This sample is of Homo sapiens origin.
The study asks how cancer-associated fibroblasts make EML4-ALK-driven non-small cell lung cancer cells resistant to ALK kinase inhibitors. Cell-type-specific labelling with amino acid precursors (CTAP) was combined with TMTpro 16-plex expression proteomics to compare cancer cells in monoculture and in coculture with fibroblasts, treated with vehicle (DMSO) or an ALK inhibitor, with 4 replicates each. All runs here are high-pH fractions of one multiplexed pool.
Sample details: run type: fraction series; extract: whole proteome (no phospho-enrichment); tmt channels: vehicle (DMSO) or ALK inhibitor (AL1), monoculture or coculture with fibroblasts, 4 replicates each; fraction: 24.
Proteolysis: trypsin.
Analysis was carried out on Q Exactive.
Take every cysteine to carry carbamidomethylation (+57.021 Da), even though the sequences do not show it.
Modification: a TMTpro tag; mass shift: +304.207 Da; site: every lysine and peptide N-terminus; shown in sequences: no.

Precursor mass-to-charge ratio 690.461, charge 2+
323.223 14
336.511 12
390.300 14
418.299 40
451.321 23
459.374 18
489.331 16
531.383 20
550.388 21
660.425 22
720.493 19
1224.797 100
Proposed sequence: LLEGIVK
Conf.: 55%
Lower-ranked matches: LLELGVK (confidence 40%)
Fragment ions (best match):
m/z 390.300: a1
m/z 418.299: b1
m/z 451.321: y1
m/z 531.383: b2
m/z 550.388: y2
m/z 660.425: b3
m/z 720.493: y4